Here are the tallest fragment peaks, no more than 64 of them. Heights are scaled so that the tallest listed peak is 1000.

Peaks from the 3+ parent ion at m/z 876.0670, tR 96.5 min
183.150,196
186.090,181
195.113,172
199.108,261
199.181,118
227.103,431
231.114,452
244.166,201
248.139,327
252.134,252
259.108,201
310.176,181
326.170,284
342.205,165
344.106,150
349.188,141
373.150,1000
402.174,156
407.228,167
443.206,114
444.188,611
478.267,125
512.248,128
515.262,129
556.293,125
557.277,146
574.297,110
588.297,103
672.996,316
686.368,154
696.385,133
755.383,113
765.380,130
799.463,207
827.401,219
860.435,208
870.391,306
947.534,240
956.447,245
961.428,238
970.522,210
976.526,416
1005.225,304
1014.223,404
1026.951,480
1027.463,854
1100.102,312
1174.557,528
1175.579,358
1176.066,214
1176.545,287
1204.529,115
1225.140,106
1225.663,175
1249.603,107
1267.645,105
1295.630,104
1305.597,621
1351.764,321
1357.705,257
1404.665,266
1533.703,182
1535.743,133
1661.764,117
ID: QFNALMEMQEVMFAEMRETYK
Est. probability: 99%
PTMs: none
Formula: C114H176N28O35S4
Intensity explained: 37%
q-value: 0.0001
Species: Mus musculus
Residues the ladder does not order: Q1-L5, E7-M8, F13-A14, M16-T19, Y20-K21
Interpreted peaks:
310.176: y2
827.401: y6
956.447: y7
1174.557: y9
1305.597: y10
1404.665: y11
1533.703: y12
1661.764: y13
961.428: y15(2+)
1026.951: y16(2+)
574.297: b5
259.108: b2-NH3
373.150: b3-NH3
443.206: b4-H2O
444.188: b4-NH3
556.293: b5-H2O
557.277: b5-NH3
248.139: a2
870.391: p-NH3(3+)

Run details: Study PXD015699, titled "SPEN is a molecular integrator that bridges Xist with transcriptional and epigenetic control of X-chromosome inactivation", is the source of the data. The sample derives from Mus musculus. Sample conditions: material: nuclear extract; extract: GFP-trap immunoprecipitate. Digestion enzyme: trypsin. Tandem mass spectra were obtained on Q Exactive HF-X by means of HCD fragmentation.